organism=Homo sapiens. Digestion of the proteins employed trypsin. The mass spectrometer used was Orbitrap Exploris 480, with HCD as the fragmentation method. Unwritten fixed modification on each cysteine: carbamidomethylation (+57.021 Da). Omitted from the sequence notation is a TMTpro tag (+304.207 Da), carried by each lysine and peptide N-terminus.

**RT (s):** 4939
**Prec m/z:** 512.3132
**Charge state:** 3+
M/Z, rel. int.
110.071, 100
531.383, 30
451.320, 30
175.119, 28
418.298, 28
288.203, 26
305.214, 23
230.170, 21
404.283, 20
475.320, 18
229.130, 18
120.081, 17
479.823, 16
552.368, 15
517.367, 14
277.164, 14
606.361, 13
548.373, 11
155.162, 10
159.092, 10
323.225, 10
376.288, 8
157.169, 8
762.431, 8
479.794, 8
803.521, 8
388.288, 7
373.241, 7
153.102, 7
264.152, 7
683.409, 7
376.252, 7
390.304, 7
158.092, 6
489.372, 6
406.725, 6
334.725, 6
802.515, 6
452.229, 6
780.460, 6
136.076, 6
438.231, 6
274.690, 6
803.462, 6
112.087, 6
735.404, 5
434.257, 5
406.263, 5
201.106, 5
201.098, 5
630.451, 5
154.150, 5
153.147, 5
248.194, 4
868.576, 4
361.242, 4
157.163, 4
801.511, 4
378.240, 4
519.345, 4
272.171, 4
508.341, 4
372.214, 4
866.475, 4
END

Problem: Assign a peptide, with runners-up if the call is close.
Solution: LLHSPMTK
Confidence: 99%
Not ruled out: none found

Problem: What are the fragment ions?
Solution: 110.07 (imm(H)) | 531.38 (b2) | 451.32 (y1) | 418.30 (b1) | 305.21 (cleaved tag) | 552.37 (y2) | 683.41 (y3) | 390.30 (a1) | 334.73 (b3^2) | 780.46 (y4) | 378.24 (b4^2)